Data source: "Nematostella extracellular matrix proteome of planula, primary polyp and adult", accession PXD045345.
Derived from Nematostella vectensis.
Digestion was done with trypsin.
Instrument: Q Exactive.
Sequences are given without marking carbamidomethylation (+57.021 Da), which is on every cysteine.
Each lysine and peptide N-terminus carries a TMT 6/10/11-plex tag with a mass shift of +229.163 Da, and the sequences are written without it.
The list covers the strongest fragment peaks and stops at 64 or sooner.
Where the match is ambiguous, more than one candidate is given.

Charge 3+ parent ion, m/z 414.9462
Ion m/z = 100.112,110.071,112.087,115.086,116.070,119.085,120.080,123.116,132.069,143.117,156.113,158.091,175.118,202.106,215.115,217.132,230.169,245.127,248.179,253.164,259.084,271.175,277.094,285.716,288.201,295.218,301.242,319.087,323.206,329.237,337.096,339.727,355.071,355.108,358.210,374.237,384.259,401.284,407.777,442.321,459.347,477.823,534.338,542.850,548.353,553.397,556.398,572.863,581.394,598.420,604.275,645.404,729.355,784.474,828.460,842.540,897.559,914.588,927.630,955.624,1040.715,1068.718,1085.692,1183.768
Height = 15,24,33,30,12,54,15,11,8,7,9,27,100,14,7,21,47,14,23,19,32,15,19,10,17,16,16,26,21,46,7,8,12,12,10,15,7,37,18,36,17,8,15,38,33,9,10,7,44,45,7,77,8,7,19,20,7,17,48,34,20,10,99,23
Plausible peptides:
  VLRPFLLR - 99%
Modified residues: only the fixed ones; Cleavages seen: 7 of 7
Assigned peaks: 175.118 [y_1]; 288.201 [y_2]; 401.284 [y_3]; 548.353 [y_4]; 645.404 [y_5]; 323.206 [y_5^2]; 914.588 [y_7]; 329.237 [b_1]; 442.321 [b_2]; 598.420 [b_3]; 842.540 [b_5]; 955.624 [b_6]; 158.091 [y_1-NH3]; 271.175 [y_2-NH3]; 384.259 [y_3-NH3]; 784.474 [y_6-NH3]; 897.559 [y_7-NH3]; 581.394 [b_3-NH3]; 339.727 [b_4-NH3^2]; 301.242 [a_1]; 927.630 [a_6]; 217.132 [internal PF-CO]; 245.127 [internal PF]; 358.210 [internal PFL]; 112.087 [imm(R-NH3)]; 120.080 [imm(F)]; 230.169 [intact tag]